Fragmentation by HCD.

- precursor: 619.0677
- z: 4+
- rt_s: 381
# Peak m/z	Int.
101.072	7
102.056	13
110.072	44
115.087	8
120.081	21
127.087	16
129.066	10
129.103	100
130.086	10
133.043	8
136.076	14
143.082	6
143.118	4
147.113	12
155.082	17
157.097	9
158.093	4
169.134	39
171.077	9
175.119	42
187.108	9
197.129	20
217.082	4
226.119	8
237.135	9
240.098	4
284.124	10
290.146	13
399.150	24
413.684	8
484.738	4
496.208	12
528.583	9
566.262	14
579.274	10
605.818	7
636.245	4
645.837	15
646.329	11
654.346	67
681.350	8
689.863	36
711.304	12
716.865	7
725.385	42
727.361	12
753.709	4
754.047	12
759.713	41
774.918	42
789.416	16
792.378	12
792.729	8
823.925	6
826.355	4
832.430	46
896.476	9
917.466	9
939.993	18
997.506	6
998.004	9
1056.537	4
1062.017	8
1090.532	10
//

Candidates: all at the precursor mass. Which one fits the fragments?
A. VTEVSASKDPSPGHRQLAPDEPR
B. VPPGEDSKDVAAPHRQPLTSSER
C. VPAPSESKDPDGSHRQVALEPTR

Final answer: B, VPPGEDSKDVAAPHRQPLTSSER. b and y ions matched in the spectrum: 2 for A, 17 for B and 3 for C.

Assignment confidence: firm
Peak assignments:
- imm Q, 101.072
- imm E, 102.056
- imm H, 110.072
- internal-AA-CO, 115.087
- internal-PG-CO, 127.087
- internal-AA, 143.082
- internal-PG, 155.082
- y1-NH3, 158.093
- a2, 169.134
- y1, 175.119
- b2, 197.129
- internal-SE, 217.082
- internal-QP, 226.119
- internal-PGE, 284.124
- internal-PGED, 399.150
- internal-PPGED, 496.208
- y5, 579.274
- y10++, 605.818
- y11-NH3++, 645.837
- y11++, 654.346
- y12-NH3++, 681.350
- y12++, 689.863
- y13-NH3++, 716.865
- y13++, 725.385
- y20+++, 727.361
- y21+++, 759.713
- y14++, 774.918
- y7, 789.416
- y15++, 832.430
- y16++, 896.476
- y8, 917.466
- y17++, 939.993
- y18++, 997.506
- y18++ 13C, 998.004
- y9-NH3, 1056.537
- y20++, 1090.532